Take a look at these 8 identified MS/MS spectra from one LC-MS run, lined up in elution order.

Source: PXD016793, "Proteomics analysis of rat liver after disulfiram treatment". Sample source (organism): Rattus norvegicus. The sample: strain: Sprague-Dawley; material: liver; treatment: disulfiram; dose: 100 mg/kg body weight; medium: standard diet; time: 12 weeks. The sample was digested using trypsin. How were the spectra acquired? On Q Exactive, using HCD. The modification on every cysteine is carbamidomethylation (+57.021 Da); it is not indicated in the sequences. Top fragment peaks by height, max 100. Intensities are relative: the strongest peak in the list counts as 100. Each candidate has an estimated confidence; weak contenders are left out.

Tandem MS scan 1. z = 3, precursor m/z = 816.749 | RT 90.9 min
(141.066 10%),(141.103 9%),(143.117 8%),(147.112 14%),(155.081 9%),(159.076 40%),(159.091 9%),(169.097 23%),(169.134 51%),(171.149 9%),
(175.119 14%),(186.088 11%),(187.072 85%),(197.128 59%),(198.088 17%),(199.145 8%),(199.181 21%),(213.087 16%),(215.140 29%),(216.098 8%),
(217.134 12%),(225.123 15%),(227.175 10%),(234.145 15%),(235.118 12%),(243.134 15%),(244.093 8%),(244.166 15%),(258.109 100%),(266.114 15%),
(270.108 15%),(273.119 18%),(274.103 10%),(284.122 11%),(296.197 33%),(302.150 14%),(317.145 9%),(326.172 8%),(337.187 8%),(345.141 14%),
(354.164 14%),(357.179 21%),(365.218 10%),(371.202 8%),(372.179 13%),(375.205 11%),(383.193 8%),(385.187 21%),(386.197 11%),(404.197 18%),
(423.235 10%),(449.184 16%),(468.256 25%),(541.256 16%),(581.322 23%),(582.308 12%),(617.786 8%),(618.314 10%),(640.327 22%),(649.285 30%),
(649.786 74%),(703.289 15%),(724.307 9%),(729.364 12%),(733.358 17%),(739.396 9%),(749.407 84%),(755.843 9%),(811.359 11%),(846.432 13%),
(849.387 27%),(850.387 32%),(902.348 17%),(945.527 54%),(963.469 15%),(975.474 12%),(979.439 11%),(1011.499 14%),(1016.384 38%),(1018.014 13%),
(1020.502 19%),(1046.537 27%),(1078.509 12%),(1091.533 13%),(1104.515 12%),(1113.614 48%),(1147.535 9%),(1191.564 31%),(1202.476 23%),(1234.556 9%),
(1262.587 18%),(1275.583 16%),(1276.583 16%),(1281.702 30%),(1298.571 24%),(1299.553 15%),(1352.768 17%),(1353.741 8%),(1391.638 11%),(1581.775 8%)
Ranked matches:
1. DAAVGPDLGAGGDAPAPAPVPAPAHTR 90%
What each peak is: a2 = 159.08; y1 = 175.12; int(GAG) = 186.09; b2 = 187.07; int(GDA) = 244.09; b3 = 258.11; int(GPD) = 270.11; int(DAP) = 284.12; int(PDL) = 326.17; int(APAP) = 337.19; b4 = 357.18; int(PAPV) = 365.22; y7 2+ = 375.21; int(GPDL) = 383.19; y5 = 581.32; y7 = 749.41; y19-H2O 2+ = 846.43; y9 = 945.53; b12-H2O = 963.47; y22 2+ = 1018.01; y23 2+ = 1046.54; y11 = 1113.61; y13 = 1281.70; y14 = 1352.77

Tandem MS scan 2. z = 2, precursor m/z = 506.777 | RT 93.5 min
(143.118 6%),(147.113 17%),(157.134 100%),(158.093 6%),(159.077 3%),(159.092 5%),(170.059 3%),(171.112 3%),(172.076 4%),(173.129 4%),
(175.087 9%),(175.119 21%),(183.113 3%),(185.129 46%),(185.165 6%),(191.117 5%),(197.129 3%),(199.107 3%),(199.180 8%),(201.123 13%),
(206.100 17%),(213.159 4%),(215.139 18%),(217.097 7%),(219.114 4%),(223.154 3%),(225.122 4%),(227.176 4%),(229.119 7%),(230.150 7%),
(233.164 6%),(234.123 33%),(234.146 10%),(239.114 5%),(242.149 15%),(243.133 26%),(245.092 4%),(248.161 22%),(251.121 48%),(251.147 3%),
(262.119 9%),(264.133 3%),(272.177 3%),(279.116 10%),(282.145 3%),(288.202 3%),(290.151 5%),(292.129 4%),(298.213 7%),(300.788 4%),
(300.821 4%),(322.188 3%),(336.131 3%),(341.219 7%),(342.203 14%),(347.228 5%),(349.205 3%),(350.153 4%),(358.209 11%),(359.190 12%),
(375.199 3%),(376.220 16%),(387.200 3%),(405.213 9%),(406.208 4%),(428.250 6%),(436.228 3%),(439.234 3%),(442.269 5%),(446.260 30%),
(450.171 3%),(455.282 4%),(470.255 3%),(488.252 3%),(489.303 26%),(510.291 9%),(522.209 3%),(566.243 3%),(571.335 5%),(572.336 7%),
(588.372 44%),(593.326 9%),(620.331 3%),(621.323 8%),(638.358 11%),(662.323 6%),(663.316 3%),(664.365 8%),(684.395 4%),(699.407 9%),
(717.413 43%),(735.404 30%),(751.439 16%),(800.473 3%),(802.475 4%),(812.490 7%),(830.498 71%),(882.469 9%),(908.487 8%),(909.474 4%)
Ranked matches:
1. NFIQYLSK 90%
What each peak is: y1 = 147.11; a2 = 234.12; y2 = 234.15; b2-NH3 = 245.09; b2 = 262.12; y3 = 347.23; b3 = 375.20; y6 2+ = 376.22; y4 = 510.29; y5-NH3 = 621.32; y6 = 751.44
Likely interfering peptide: MFAAFPTTK/2 at m/z 507.26, with y2 = 248.16; b2 = 279.12; y3 = 349.21; b3 = 350.15; y4 = 446.26; y5 = 593.33; y6 = 664.37; y7 = 735.40; y8 = 882.47

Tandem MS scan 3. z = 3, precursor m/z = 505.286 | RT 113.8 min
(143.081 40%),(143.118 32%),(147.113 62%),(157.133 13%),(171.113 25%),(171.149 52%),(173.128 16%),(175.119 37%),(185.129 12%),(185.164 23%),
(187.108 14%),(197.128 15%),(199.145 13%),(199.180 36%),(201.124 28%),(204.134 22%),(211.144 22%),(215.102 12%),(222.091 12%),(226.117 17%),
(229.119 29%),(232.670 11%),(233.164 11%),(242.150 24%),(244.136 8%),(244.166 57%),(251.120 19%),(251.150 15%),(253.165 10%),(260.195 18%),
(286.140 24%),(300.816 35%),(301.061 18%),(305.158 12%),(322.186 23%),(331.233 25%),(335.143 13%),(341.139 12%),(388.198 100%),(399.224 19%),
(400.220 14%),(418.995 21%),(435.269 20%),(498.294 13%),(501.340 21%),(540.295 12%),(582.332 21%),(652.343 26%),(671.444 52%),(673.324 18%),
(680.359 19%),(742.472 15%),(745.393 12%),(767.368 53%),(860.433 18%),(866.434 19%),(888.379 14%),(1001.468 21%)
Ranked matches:
1. IDVAVNCAGIAVAIK 99%
What each peak is: y1 = 147.11; a2 = 201.12; b2 = 229.12; int(AGI) = 242.15; y2 = 260.20; int(DVA) = 286.14; y3 = 331.23; b4 = 399.22; b5 = 498.29; y5 = 501.34; y7 = 671.44; y8 = 742.47

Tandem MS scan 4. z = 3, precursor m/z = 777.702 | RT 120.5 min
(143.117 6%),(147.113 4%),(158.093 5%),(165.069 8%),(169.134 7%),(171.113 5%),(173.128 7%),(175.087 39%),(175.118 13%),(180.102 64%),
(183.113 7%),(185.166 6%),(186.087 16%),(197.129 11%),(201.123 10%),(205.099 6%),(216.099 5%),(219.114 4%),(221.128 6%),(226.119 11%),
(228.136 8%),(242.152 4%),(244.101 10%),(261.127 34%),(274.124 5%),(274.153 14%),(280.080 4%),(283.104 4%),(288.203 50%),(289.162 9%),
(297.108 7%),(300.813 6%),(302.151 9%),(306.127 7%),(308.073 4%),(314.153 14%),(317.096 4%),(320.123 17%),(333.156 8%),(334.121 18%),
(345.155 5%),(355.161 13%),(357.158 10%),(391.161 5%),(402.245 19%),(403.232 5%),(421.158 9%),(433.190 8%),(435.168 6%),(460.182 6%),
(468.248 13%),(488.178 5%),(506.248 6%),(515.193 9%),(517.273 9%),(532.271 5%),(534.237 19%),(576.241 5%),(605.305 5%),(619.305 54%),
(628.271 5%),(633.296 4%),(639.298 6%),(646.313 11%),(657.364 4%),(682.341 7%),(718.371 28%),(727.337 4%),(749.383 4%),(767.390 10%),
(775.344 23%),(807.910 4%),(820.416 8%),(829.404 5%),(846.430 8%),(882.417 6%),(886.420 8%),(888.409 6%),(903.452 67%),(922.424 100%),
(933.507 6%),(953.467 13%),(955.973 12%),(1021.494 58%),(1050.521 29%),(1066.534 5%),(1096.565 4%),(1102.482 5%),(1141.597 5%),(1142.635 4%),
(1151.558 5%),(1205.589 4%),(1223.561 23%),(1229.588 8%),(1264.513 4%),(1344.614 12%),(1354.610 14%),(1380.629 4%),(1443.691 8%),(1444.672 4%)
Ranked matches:
1. LM(ox)CPQEIVDYIADKKDVYD 90%
What each peak is: b2-CH4SO = 197.13; b2 = 261.13; y2 = 297.11; b3-CH4SO = 357.16; b3 = 421.16; y5 = 639.30; y6-H2O = 749.38; y6 = 767.39; y7 = 882.42; b7 = 888.41; y8 = 953.47; y16 2+ = 955.97; y9 = 1066.53; b9 = 1102.48; y10 = 1229.59; y11 = 1344.61; y12 = 1443.69
Likely interfering peptide: GDFANANNFDNTFGQVSEDLR/3 at m/z 777.68, with y1 = 175.12; y2 = 288.20; b3 = 320.12; b4 = 391.16; y3 = 403.23; y4 = 532.27; b6 = 576.24; y5 = 619.31; y6 = 718.37; y7 = 846.43; y8 = 903.45; y9 = 1050.52; y12 = 1380.63

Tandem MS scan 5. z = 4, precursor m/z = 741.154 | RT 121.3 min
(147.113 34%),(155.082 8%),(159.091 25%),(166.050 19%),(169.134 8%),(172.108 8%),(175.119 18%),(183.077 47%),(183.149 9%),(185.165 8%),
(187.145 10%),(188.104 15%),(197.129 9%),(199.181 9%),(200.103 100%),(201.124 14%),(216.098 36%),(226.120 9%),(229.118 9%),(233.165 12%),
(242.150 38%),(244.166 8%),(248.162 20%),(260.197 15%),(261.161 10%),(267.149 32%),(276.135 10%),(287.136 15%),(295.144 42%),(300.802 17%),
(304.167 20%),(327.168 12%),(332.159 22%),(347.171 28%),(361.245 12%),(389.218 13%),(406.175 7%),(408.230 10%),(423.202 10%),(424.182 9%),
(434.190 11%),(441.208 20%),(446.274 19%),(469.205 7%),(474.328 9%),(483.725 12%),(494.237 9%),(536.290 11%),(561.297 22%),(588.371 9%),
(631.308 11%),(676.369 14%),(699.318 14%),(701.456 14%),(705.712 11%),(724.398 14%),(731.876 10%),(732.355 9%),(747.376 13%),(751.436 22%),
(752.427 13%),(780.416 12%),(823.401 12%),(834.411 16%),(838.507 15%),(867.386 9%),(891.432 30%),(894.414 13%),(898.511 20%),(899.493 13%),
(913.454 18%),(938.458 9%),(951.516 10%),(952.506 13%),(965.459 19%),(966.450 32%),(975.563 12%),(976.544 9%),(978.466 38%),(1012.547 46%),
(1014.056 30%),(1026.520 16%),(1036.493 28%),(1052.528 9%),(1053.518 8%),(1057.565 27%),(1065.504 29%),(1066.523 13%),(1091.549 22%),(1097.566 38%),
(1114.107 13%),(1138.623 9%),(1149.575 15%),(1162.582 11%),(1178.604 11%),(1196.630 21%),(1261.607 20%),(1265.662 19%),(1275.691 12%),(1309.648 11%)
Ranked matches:
1. AQFFLQLSPGHYALLHYHHGAVTLLK 99%
What each peak is: y1 = 147.11; a2 = 172.11; b2-NH3 = 183.08; y3 2+ = 187.15; b2 = 200.10; y2 = 260.20; b3 = 347.17; int(FLQ) = 389.22; int(FFL) = 408.23; int(QFF) = 423.20; y4 = 474.33; b4 = 494.24; y18 3+ = 676.37; y7 = 701.46; y13 2+ = 751.44; y8 = 838.51; y9 = 975.56; y18 2+ = 1014.06; y19 2+ = 1057.57; y20 2+ = 1114.11; y10 = 1138.62; y11 = 1275.69
Likely interfering peptide: GHSHFVSDVVISSDGQFALSGSWDGTLR/4 at m/z 741.11, with y1 = 175.12; y4 = 446.27; y5 = 561.30; y6 = 747.38; y7 = 834.41; y8 = 891.43; y9 = 978.47; b10 = 1065.50; y10 = 1091.55; y11 = 1162.58; y12 = 1309.65

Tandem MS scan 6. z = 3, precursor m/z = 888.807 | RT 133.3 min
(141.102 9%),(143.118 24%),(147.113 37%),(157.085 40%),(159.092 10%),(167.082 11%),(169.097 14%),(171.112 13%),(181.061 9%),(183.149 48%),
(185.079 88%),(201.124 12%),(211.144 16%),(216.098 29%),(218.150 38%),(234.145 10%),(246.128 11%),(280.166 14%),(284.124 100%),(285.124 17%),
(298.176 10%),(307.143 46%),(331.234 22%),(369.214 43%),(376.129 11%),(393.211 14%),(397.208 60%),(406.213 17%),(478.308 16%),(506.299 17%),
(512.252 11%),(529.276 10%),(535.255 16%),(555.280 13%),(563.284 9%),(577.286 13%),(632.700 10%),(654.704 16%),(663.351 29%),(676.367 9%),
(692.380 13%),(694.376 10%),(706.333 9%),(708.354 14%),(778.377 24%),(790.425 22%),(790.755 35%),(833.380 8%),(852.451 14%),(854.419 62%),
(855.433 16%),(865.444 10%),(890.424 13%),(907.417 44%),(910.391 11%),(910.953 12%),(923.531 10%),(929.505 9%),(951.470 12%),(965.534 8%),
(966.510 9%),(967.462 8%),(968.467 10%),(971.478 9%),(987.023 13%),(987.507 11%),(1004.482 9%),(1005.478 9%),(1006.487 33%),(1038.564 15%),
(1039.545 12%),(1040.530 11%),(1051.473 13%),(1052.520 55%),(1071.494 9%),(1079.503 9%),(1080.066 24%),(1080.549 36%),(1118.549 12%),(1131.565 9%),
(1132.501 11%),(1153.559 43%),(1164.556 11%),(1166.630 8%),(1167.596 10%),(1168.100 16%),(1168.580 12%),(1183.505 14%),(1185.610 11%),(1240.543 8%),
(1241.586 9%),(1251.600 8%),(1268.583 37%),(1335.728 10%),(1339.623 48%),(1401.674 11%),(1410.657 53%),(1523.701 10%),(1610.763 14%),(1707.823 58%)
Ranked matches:
1. (pyro)-QLAPIWDKLGETYKDHENIVIAK 99%
What each peak is: y1 = 147.11; immonium W = 159.09; y2-NH3 = 201.12; y2 = 218.15; y3 = 331.23; b4 = 393.21; b5 = 506.30; b6 = 692.38; y20 3+ = 790.43; y20 3+ isotope = 790.76; y15 2+ = 865.44; y8 = 923.53; y16 2+ = 929.51; y17 2+ = 987.02; b17 2+ = 1004.48; y9 = 1038.56; b18-H2O 2+ = 1052.52; y18 2+ = 1080.07; y10 = 1166.63; b20 2+ = 1167.60; b20 2+ isotope = 1168.10

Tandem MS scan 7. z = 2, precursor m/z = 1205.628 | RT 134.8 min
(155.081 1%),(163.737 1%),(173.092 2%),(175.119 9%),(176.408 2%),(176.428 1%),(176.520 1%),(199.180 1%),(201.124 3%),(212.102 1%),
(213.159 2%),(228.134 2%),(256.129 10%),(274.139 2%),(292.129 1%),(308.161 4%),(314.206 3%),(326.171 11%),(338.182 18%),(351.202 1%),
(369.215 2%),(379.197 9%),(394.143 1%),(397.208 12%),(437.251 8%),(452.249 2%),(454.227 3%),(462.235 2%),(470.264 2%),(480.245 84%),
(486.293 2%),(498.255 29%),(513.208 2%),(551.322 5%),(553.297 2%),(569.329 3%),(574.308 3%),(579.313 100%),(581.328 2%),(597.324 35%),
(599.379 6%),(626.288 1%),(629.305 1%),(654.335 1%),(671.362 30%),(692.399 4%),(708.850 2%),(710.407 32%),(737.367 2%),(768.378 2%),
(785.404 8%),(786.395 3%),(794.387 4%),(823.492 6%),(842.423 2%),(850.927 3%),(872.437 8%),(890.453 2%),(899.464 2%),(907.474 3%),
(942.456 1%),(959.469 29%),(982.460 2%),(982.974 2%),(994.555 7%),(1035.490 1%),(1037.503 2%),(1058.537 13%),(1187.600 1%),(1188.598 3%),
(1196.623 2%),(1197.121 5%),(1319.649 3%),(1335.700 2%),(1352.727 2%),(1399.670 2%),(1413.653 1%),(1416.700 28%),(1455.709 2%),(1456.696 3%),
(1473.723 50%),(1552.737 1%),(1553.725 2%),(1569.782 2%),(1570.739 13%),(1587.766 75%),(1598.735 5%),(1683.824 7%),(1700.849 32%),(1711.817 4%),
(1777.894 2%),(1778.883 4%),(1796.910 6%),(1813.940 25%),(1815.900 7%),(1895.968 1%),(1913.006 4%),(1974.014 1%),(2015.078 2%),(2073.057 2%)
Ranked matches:
1. (pyro)-QITATVLINGPNFVSSNPHVYR 99%
What each peak is: int(GP) = 155.08; int(TA) = 173.09; y1 = 175.12; int(TV) = 201.12; int(PN) = 212.10; int(VL) = 213.16; int(IN) = 228.13; int(TAT-H2O) = 256.13; int(TAT) = 274.14; b3-H2O = 308.16; int(TVL) = 314.21; b3 = 326.17; y2 = 338.18; a4 = 369.22; b4-H2O = 379.20; b4 = 397.21; y3 = 437.25; a5 = 470.26; b5-H2O = 480.25; b5 = 498.26; a6 = 569.33; y4 = 574.31; b6-H2O = 579.31; b6 = 597.32; y5-NH3 = 654.34; y5 = 671.36; b7-H2O = 692.40; y12 2+ = 708.85; b7 = 710.41; y13 2+ = 737.37; y6-NH3 = 768.38; y6 = 785.40; y14 2+ = 794.39; b8 = 823.49; y15-NH3 2+ = 842.42; y15 2+ = 850.93; y7 = 872.44; y16 2+ = 907.47; y8 = 959.47; b10 = 994.56; y9 = 1058.54; y10-H2O = 1187.60; prec-H2O 2+ = 1196.62; prec-NH3 2+ = 1197.12; y11 = 1319.65; b13-NH3 = 1335.70; b13 = 1352.73; y12-NH3 = 1399.67; y12 = 1416.70; y13-H2O = 1455.71; y13-NH3 = 1456.70; y13 = 1473.72; y14-NH3 = 1570.74; y14 = 1587.77; y15-NH3 = 1683.82; y15 = 1700.85; y16-NH3 = 1796.91; y16 = 1813.94; y17-NH3 = 1895.97; y17 = 1913.01; b19 = 1974.01

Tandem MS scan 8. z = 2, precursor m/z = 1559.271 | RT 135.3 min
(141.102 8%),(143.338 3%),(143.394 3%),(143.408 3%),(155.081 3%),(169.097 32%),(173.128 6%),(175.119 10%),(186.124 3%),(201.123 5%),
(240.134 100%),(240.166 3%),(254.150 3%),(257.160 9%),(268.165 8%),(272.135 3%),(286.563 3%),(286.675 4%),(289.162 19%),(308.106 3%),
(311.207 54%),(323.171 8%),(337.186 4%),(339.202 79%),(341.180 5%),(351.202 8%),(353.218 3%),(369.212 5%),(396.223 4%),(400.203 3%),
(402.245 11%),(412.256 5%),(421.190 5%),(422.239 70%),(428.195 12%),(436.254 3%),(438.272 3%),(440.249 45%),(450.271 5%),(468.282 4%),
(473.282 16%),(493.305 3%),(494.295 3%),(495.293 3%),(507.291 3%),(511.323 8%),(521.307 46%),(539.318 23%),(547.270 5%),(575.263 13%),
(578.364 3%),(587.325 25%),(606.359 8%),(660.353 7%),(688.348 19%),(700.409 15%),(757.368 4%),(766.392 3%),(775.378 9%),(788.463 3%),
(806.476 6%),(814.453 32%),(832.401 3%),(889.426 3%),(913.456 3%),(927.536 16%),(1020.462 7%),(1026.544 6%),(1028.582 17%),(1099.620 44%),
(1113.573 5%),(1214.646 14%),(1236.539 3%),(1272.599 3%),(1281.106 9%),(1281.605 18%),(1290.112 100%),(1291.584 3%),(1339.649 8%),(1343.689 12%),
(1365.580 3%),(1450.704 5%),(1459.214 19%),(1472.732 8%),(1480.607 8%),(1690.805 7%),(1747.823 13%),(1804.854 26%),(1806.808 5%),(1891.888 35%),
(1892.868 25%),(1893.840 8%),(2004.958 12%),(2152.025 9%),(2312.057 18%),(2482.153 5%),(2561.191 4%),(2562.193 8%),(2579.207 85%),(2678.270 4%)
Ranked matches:
1. TVPAAVPGICFLSGGMSEEDATLNLNAINR 99%
What each peak is: int(PA-CO) = 141.10; int(PG) = 155.08; int(PA) = 169.10; a2 = 173.13; y1 = 175.12; b2 = 201.12; int(PAA) = 240.13; int(VPG) = 254.15; int(VPA) = 268.17; y2-NH3 = 272.14; y2 = 289.16; int(CF) = 308.11; int(VPAA) = 339.20; b4-H2O = 351.20; b4 = 369.21; y3 = 402.25; a5 = 412.26; int(ICF) = 421.19; b5-H2O = 422.24; int(PGIC) = 428.20; int(PAAVP) = 436.25; b5 = 440.25; y4 = 473.28; a6 = 511.32; b6-H2O = 521.31; b6 = 539.32; int(PGICF) = 575.26; y5 = 587.33; int(PGICFL) = 688.35; y6 = 700.41; b9-H2O = 788.46; b9 = 806.48; y7 = 814.45; y8 = 927.54; y9 = 1028.58; y10 = 1099.62; b11 = 1113.57; y11 = 1214.65; y24-H2O 2+ = 1281.11; y24-NH3 2+ = 1281.61; y24 2+ = 1290.11; y25 2+ = 1339.65; y12 = 1343.69; y28-NH3 2+ = 1450.70; y28 2+ = 1459.21; y13 = 1472.73; y15 = 1690.81; y16 = 1747.82; y17 = 1804.85; y18 = 1891.89; y19 = 2004.96; y20 = 2152.03; y21 = 2312.06; y23 = 2482.15; y24-H2O = 2561.19; y24-NH3 = 2562.19; y24 = 2579.21; y25 = 2678.27